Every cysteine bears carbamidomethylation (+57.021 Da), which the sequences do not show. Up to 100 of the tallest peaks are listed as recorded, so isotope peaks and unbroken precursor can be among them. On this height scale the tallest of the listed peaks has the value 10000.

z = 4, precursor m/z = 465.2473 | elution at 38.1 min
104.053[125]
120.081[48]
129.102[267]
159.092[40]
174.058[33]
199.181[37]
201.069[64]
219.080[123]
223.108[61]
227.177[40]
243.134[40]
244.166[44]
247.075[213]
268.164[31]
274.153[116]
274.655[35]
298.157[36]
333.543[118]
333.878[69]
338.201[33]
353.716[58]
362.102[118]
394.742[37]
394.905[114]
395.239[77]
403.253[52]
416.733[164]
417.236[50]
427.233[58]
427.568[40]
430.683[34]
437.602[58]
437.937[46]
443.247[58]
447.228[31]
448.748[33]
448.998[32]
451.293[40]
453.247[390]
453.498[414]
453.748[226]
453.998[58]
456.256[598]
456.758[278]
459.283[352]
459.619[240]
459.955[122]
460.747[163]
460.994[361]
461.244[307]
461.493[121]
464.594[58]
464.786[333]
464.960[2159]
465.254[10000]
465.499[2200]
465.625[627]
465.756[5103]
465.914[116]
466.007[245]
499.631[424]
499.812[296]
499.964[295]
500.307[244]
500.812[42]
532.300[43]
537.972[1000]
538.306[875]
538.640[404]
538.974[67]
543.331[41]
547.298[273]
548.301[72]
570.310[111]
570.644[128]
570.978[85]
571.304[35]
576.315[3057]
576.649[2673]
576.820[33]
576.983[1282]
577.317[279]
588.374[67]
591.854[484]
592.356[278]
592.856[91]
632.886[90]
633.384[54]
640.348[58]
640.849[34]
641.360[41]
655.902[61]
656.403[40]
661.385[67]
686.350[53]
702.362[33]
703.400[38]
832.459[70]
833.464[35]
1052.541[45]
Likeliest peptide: MDDWKPSPLIKPFGAR (99%)
Molecular formula: C86H132N22O22S; Theoretical neutral mass: 1856.9607 Da; Precursor mass error: -0.3 ppm; Intensity explained: 36%; Bonds covered: 10 of 15; Measured neutral mass: 1856.960 Da; Order not shown by the fragments: P8-L9, P12-R16
Assignments:
547.298 y5
274.153 y5^2
338.201 y6^2
394.742 y7^2
499.812 y9^2
333.543 y9^3
543.331 y10^2
591.854 y11^2
394.905 y11^3
655.902 y12^2
437.602 y12^3
499.631 y13^3
537.972 y14^3
576.315 y15^3
247.075 b2
362.102 b3
430.683 b7^2
219.080 a2
460.747 prec-18^4
460.994 prec-17^4
199.181 LI-28 internal
227.177 LI internal
104.053 imm(M)
120.081 imm(F)
159.092 imm(W)
274.655 y5^2+i
333.878 y9^3+i
395.239 y11^3+i
437.937 y12^3+i
461.244 prec-17^4+i
461.493 prec-17^4+2i
499.964 y13^3+i
538.306 y14^3+i
538.640 y14^3+2i
538.974 y14^3+3i
548.301 y5+i
576.649 y15^3+i
576.983 y15^3+2i
577.317 y15^3+3i
592.356 y11^2+i
592.856 y11^2+2i
656.403 y12^2+i

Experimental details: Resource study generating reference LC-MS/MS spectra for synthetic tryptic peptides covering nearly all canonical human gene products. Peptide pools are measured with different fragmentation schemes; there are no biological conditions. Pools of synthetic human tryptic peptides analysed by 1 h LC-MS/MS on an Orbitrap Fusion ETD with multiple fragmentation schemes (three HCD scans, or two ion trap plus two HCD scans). The sample: run type: standard. Fragmented using HCD. Origin: chemical peptide synthesis.